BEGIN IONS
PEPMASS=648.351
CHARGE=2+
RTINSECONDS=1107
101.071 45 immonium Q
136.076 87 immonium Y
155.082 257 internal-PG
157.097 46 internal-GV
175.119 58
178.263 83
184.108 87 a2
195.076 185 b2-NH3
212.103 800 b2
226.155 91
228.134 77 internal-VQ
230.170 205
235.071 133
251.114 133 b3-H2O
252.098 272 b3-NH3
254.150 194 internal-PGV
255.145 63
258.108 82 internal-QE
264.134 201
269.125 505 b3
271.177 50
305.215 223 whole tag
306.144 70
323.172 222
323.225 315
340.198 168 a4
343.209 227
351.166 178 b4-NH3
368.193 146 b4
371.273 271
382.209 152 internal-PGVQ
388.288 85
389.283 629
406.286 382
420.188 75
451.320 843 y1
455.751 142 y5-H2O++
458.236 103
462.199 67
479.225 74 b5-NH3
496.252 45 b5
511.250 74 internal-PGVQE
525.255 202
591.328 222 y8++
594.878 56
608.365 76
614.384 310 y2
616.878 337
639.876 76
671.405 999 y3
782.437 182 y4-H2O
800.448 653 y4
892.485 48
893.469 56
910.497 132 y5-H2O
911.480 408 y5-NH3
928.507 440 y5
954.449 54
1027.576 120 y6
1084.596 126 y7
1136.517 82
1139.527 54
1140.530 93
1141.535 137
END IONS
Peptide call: NPGVQEGYK[+304.2071] [99%]
Backbone bonds with an ion: 8 of 8
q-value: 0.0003
Measured neutral mass: 1294.687 Da

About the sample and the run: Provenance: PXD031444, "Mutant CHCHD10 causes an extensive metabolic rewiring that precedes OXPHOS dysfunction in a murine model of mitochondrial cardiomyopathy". Organism of origin: Mus musculus. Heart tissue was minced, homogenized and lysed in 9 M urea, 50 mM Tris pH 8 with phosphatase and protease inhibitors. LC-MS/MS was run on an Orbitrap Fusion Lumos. The sample: material: heart. Protease used: trypsin. Instrument and fragmentation method: Orbitrap Fusion Lumos, HCD.